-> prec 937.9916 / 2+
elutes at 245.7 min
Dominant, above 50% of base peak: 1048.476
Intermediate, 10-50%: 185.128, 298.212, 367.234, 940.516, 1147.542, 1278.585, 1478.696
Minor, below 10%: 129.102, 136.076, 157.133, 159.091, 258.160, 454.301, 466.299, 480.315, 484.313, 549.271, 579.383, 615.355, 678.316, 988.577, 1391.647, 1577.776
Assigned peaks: {"129.102": "y1-18", "157.133": "a2", "159.091": "imm. W", "185.128": "b2", "298.212": "b3", "466.299": "b5-18", "484.313": "b5", "549.271": "y4", "579.383": "b6-18", "678.316": "y5", "1048.476": "y8", "1147.542": "y9", "1278.585": "y10", "1478.696": "y12", "1577.776": "y13"}
Interpretation: ALIVSLMVPC(cam)IEESWK [99%]
Formula: C85H139N19O24S2 | Monoisotopic mass: 1873.9682 Da | Intensity explained: 77% | Backbone bonds with an ion: 9 of 15 | Source protein: dihydrouracil dehydrogenase (NAD(+)) (pydA, Q88FQ0) | Order not shown by the fragments: A1-L2, P9-I11, E13-K16

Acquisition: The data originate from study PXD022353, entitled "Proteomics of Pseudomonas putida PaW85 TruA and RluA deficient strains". This sample is of Pseudomonas putida KT2440 origin. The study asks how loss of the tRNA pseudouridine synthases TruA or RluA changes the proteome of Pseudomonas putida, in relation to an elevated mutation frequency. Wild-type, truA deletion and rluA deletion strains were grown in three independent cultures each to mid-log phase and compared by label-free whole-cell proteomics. Sample conditions: strain: PaW85 (KT2440 isogenic); material: whole cells; genotype: truA deletion; medium: M9 glucose + casamino acids; time: mid-log phase. The digest was prepared with trypsin. Data acquired on LTQ Orbitrap XL.